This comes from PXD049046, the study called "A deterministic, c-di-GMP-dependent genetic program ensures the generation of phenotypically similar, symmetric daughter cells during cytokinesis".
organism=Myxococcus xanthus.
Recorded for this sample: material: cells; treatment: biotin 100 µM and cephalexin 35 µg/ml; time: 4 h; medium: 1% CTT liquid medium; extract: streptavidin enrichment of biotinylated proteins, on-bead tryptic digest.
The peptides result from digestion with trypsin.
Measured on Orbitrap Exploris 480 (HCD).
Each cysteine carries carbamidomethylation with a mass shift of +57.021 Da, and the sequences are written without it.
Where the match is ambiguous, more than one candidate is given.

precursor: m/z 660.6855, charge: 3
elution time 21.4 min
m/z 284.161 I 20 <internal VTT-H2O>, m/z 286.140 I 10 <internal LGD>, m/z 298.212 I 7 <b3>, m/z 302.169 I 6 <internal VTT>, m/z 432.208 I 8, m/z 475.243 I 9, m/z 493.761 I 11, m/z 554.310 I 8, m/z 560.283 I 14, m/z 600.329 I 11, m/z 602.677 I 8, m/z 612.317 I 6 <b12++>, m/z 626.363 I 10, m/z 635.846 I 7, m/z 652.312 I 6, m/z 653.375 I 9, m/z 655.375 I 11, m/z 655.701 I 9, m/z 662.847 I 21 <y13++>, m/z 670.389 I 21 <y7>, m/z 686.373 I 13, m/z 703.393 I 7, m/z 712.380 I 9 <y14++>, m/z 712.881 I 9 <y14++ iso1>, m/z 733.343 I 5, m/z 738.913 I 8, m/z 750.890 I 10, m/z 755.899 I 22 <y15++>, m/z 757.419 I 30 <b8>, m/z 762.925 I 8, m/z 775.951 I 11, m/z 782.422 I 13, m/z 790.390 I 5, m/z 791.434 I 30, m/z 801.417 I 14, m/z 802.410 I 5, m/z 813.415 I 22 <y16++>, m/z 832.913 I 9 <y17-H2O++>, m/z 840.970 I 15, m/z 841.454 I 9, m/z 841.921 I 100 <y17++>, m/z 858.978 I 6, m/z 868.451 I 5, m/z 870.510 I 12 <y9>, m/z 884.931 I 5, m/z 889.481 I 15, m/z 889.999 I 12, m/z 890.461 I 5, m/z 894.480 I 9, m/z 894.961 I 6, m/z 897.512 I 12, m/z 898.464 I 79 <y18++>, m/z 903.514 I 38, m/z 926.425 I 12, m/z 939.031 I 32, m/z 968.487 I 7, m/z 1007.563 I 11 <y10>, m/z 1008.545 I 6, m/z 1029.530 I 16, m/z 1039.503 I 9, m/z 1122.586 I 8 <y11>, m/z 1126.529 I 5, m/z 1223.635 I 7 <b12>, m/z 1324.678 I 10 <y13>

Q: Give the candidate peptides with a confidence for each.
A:
#1 ALLGDSVTTDHISPAGNIAK: 0.99